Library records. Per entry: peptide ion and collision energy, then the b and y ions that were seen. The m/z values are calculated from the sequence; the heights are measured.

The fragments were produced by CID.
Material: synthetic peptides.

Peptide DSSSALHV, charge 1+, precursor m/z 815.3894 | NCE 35
255.145 23 y(2)
368.229 9 y(3)
439.266 3 y(4)
448.167 3 b(5)
526.298 6 y(5)
561.251 10 b(6)
613.330 7 y(6)
698.310 100 b(7)
700.362 30 y(7)

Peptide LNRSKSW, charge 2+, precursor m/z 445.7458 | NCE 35
205.097 42 y(1)
228.134 2 b(2)
292.129 45 y(2)
300.185 8 b(5)++
343.701 30 b(6)++
384.235 9 b(3)
389.204 15 y(6)++
420.224 8 y(3)
471.267 4 b(4)
507.256 4 y(4)
599.362 100 b(5)
663.357 8 y(5)
686.394 38 b(6)
777.400 6 y(6)

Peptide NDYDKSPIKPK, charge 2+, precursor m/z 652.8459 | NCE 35
230.077 14 b(2)
244.166 70 y(2)
372.261 15 y(3)
393.140 28 b(3)
399.266 8 y(7)++
456.779 2 y(8)++
485.345 3 y(4)
508.167 42 b(4)
531.267 2 b(9)++
538.311 100 y(9)++
579.793 14 b(10)++
582.397 59 y(5)
595.824 16 y(10)++
636.262 24 b(5)
669.429 73 y(6)
723.294 53 b(6)
797.524 61 y(7)
820.347 3 b(7)
912.551 33 y(8)
933.431 37 b(8)
1061.526 99 b(9)
1075.615 13 y(9)
1158.579 2 b(10)

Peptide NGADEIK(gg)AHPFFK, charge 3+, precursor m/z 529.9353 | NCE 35
172.072 8 b(2)
243.109 17 b(3)
269.655 2 y(4)++
294.181 2 y(2)
338.184 4 y(5)++
358.136 7 b(4)
373.703 12 y(6)++
421.704 3 b(7)++
441.250 2 y(3)
457.222 3 b(8)++
487.178 8 b(5)
494.772 26 y(7)++
538.302 22 y(4)
551.314 49 y(8)++
574.278 3 b(10)++
600.262 5 b(6)
615.835 43 y(9)++
647.812 3 b(11)++
673.349 100 y(10)++
675.361 6 y(5)
708.867 43 y(11)++
721.347 13 b(12)++
737.378 66 y(12)++
746.398 5 y(6)
842.400 3 b(7)
913.437 1 b(8)
988.536 1 y(7)